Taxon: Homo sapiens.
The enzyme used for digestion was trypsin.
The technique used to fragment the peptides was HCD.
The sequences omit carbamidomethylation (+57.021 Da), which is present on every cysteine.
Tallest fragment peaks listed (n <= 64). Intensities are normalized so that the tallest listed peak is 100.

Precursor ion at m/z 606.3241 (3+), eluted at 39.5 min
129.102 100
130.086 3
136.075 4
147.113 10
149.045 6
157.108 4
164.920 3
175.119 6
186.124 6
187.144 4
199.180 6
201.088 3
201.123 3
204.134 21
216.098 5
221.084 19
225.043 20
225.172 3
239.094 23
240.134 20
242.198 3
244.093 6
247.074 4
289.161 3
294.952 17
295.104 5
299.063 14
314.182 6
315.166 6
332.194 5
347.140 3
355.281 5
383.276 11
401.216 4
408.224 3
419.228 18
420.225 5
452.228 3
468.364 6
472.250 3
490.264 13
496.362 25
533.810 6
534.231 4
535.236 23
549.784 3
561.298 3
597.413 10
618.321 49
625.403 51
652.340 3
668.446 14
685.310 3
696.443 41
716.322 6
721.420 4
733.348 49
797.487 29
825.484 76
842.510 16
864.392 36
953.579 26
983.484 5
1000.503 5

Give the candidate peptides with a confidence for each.
1. RIILEAEKMDGAASQGK | 99%

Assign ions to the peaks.
m/z 147.113: y1 +K
m/z 204.134: y2 +G
m/z 332.194: y3 +Q
m/z 419.228: y4 +S
m/z 490.264: y5 +A
m/z 561.298: y6 +A
m/z 618.321: y7 +G
m/z 733.348: y8 +D
m/z 864.392: y9 +M
m/z 383.276: b3 +RII
m/z 496.362: b4 +L
m/z 625.403: b5 +E
m/z 696.443: b6 +A
m/z 825.484: b7 +E
m/z 953.579: b8 +K
m/z 129.102: y1-18
m/z 130.086: y1-17
m/z 186.124: y2-18
m/z 314.182: y3-18
m/z 315.166: y3-17
m/z 401.216: y4-18
m/z 472.250: y5-18
m/z 716.322: y8-17
m/z 533.810: b9-18^2
m/z 242.198: a2
m/z 355.281: a3
m/z 468.364: a4
m/z 597.413: a5
m/z 668.446: a6
m/z 797.487: a7
m/z 201.088: internal EA
m/z 216.098: internal SQ
m/z 244.093: internal DGA
m/z 247.074: internal MD

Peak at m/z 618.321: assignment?
The ion y7 gives the peak at m/z 618.321; it corresponds to the last 7 residues (GAASQGK), charge 1+.

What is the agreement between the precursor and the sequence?
Since the calculated m/z is 606.3244, the error works out to -0.4 ppm.

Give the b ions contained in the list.
b3, b4, b5, b6, b7 and b8.